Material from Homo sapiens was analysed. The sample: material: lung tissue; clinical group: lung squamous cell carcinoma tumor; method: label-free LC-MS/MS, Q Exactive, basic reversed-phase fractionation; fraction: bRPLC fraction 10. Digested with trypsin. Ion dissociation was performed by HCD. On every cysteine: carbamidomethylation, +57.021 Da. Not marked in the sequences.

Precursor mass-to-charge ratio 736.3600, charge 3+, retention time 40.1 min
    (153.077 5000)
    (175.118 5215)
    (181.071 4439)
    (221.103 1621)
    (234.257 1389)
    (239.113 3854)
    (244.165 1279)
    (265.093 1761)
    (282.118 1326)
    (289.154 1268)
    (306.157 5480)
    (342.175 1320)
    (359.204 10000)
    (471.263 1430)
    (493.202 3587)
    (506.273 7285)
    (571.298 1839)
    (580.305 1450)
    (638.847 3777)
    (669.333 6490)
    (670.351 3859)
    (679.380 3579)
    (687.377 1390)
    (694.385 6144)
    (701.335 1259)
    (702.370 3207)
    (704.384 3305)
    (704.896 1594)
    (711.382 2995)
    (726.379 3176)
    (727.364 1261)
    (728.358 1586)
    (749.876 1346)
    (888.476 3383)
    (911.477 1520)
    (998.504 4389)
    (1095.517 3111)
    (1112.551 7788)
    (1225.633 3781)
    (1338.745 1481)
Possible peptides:
* (+43.01)-HTLDGAACLLNSNKYFPSR: 99%
Modifications: carbamylation on the N-terminus | Mass error: -0.3 ppm | Explained intensity: 48% | Bond coverage: 11 of 18 | Stretches of unproven order: L3-A7, C8-L9, N13-K14, P17-S18
Peaks accounted for:
m/z 153.077: a(1)
m/z 175.118: y(1)
m/z 181.071: b(1)
m/z 282.118: b(2)
m/z 342.175: y(3)-NH3
m/z 359.204: y(3)
m/z 506.273: y(4)
m/z 669.333: y(5)
m/z 749.876: y(12) 2+
m/z 911.477: y(7)
m/z 998.504: y(8)
m/z 1095.517: b(10)
m/z 1112.551: y(9)
m/z 1225.633: y(10)